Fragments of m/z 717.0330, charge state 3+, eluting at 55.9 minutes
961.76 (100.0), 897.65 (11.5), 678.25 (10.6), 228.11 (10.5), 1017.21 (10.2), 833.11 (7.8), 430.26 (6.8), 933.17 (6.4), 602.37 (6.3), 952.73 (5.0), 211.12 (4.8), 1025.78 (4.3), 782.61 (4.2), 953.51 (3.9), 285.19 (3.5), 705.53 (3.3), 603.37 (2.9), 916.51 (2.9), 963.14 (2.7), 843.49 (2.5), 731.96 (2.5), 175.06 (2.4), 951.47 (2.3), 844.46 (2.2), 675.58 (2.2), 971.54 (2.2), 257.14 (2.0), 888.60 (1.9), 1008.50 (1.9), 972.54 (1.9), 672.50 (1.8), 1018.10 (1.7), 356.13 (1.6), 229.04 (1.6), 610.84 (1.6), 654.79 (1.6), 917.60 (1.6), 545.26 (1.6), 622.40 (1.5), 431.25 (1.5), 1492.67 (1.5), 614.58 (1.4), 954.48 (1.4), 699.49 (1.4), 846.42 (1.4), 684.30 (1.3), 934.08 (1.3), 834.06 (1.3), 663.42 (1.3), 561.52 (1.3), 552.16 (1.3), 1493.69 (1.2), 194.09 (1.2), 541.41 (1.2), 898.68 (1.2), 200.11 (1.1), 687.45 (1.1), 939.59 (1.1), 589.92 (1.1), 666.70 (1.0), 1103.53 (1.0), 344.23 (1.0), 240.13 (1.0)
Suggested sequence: VQGAETTLEVQQQLGDGVVR, carrying a sodium ion in place of a proton (+21.982 Da) at an undetermined site
Certainty: good, 90%
Observed mass: 2148.077 Da
Ion assignments:
961.76	y18++
897.65	y16++
228.11	b2+
1017.21	y19-NH3++
833.11	y15++
430.26	y4+
933.17	y17++
602.37	y6+
952.73	y18-H2O++
211.12	b2-NH3+
1025.78	y19++
782.61	y14++
285.19	b3+
603.37	y6+ isotope
843.49	y8+
731.96	y13++
175.06	y1+
951.47	b9+
675.58	y12++
971.54	y9+
431.25	y4+ isotope

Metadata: Proteolysis: trypsin. Acquisition: HCD on Orbitrap Fusion. Expect fragment mass errors of up to 0.5 m/z.